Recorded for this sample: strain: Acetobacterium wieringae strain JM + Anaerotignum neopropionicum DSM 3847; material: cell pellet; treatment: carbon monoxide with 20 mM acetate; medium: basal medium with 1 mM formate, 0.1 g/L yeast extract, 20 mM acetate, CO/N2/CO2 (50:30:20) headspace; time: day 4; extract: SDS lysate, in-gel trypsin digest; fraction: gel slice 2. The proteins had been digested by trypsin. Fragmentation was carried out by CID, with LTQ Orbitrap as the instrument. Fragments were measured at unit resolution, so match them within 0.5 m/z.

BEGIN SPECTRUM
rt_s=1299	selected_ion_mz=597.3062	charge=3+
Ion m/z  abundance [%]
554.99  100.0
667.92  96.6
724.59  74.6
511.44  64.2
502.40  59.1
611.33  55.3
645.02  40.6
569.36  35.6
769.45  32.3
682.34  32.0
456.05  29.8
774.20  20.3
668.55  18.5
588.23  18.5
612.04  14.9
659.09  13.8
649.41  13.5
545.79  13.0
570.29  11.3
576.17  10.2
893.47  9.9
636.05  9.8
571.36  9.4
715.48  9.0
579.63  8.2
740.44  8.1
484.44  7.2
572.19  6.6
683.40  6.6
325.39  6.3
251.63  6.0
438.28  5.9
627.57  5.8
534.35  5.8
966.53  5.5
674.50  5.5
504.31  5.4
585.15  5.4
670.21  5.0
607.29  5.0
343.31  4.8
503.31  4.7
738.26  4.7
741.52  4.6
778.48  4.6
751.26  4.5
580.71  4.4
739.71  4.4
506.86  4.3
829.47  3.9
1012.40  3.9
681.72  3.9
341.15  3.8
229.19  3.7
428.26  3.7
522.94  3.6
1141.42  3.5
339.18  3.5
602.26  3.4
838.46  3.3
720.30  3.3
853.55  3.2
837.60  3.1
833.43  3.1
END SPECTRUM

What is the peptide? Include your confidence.
GGEVLILSKDEM(ox)PTER
Confidence: 0.99

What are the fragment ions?
343.31	b4
456.05	b5
502.40	y4
503.31	y4 M+1
506.86	b10^2
511.44	y8^2
545.79	y9-H2O^2
554.99	y9^2
569.36	b6
570.29	b6 M+1
611.33	y10^2
636.05	b12-H2O^2
645.02	b12^2
649.41	y5
659.09	y11-H2O^2
667.92	y11^2
682.34	b7
683.40	b7 M+1
715.48	y12-H2O^2
724.59	y12^2
769.45	b8
774.20	y13^2
778.48	y6
838.46	y14^2
893.47	y7